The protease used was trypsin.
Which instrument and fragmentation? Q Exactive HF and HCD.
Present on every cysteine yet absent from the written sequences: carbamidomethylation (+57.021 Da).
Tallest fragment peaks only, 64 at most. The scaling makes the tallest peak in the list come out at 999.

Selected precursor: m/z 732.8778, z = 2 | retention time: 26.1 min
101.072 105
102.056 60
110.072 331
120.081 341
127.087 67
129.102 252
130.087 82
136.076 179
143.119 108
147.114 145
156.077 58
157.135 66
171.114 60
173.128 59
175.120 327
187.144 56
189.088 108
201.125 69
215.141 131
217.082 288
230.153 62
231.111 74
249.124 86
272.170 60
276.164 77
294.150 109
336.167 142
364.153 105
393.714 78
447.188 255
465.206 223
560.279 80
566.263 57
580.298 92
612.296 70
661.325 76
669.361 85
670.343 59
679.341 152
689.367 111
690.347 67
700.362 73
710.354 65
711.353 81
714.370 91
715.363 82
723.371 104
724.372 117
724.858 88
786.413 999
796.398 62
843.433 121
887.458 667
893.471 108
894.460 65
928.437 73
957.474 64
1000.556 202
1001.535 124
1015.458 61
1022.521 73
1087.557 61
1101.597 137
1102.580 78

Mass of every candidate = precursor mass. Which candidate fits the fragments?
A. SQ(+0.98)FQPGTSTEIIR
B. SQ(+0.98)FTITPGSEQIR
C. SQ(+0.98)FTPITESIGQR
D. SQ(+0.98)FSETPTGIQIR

Answer: B
b and y ion matches: 5 for A, 11 for B, 7 for C and 5 for D.

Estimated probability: 0.98
Peak identities: 175.120 -> y_1 | 689.367 -> y_6 | 786.413 -> y_7 | 393.714 -> y_7²⁺ | 887.458 -> y_8 | 1000.556 -> y_9 | 1101.597 -> y_10 | 217.082 -> b_2 | 364.153 -> b_3 | 465.206 -> b_4 | 679.341 -> b_6 | 447.188 -> b_4-H2O | 560.279 -> b_5-H2O | 661.325 -> b_6-H2O | 189.088 -> a_2 | 724.372 -> precursor-NH3²⁺ | 187.144 -> internal TI-CO | 215.141 -> internal TI | 249.124 -> internal FT | 101.072 -> Q immonium | 102.056 -> E immonium | 120.081 -> F immonium